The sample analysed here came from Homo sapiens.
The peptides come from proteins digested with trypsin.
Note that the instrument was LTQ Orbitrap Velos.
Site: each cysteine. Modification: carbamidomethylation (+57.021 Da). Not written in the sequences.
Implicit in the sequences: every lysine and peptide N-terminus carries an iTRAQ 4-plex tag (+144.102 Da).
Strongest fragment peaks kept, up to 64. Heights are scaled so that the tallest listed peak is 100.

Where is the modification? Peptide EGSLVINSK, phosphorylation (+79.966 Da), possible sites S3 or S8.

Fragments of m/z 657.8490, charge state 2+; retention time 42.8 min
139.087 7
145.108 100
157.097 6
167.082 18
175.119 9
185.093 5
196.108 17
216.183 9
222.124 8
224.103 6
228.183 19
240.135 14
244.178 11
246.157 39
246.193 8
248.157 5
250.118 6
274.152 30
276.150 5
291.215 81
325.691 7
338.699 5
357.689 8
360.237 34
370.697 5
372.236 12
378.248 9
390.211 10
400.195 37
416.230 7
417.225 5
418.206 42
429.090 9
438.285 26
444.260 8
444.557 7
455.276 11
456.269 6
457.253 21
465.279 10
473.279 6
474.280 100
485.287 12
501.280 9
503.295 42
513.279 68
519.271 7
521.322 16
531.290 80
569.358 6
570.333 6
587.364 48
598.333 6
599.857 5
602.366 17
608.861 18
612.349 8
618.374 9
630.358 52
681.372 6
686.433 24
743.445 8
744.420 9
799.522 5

For b3+ at 418.206, b4+ at 531.290 and b5+ at 630.358, S8 gives a match and placement on S3 gives none. Site = S8; peptide = EGSLVINS[+79.9663]K.

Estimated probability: 99%
Explained peaks: 145.108 cleaved tag, 246.157 a1+, 274.152 b1+, 291.215 y1+, 360.237 y2-H3PO4+, 390.211 a3+, 400.195 b3-H2O+, 418.206 b3+, 474.280 y3-H3PO4+, 503.295 a4+, 513.279 b4-H2O+, 531.290 b4+, 587.364 y4-H3PO4+, 602.366 a5+, 608.861 parent-H3PO4++, 612.349 b5-H2O+, 630.358 b5+, 686.433 y5-H3PO4+, 743.445 b6+, 799.522 y6-H3PO4+